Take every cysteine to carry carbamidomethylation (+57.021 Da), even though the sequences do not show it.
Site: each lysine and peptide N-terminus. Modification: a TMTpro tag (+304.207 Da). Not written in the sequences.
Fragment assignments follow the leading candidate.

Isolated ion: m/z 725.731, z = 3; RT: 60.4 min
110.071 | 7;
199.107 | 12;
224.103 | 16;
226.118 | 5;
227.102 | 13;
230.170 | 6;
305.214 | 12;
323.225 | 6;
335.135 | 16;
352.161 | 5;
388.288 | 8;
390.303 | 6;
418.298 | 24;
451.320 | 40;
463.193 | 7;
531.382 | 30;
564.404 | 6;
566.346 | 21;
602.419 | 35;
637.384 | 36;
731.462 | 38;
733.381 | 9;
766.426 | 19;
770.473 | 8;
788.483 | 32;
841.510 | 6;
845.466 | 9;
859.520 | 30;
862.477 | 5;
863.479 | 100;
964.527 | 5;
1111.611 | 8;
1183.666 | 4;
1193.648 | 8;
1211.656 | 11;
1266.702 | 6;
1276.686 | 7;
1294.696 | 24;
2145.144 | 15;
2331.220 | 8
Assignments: 863.48 y5; 451.32 y1; 731.46 b4; 637.38 y3; 602.42 b3; 788.48 b5; 531.38 b2; 859.52 b6; 1294.70 b11-18; 418.30 b1; 566.35 y2; 766.43 y4; 227.10 internal PE; 199.11 internal PT; 305.21 tag ion; 1211.66 b10; 845.47 y5-18; 1193.65 b10-18; 770.47 b5-18; 390.30 a1; 841.51 b6-18; 964.53 y6; 1183.67 a10
What it could be:
1. IIAEGAN(-17.03)GPTTPEADK: 70%
2. none of these: 30%
Precursor neutral mass: 2174.171 Da

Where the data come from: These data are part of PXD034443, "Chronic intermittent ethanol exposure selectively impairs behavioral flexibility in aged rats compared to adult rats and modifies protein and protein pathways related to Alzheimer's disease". Sample from Rattus norvegicus. The sample: material: hippocampus; time: aged (70 weeks old at start); tmt mix: ethanol gavage and water gavage rats; fraction: 22. Protease used: trypsin. Instrument: Q Exactive HF.